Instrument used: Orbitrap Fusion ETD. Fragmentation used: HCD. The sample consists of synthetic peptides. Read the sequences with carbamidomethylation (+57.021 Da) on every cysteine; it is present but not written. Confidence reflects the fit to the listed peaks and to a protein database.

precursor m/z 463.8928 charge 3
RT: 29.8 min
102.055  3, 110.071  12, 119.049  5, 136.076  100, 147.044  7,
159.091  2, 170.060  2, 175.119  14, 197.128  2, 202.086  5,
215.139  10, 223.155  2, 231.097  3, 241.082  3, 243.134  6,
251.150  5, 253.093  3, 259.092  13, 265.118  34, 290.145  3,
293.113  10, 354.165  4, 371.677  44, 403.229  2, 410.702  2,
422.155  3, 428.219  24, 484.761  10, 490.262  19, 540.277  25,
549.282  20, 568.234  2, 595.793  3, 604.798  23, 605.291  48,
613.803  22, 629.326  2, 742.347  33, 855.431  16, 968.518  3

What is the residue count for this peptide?
11 amino acid residues.

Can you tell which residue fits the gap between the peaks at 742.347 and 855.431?
A gap of 113.084 fits leucine or isoleucine (L/I), residue mass 113.084.

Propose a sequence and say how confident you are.
YEEILHDSLDR
ID confidence: 99%

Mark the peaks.
175.119	y1 +R
290.145	y2 +D
403.229	y3 +L
490.262	y4 +S
605.291	y5 +D
742.347	y6 +H
371.677	y6^2
855.431	y7 +L
428.219	y7^2
968.518	y8 +I
484.761	y8^2
549.282	y9^2 +E
613.803	y10^2 +E
293.113	b2 +YE
422.155	b3 +E
540.277	y9-H2O^2
604.798	y10-H2O^2
265.118	a2
215.139	internal EI-CO
223.155	internal LH-CO
231.097	internal EE-CO
241.082	internal EE-H2O
243.134	internal EI
251.150	internal LH
253.093	internal HD
259.092	internal EE
102.055	immonium E
110.071	immonium H
136.076	immonium Y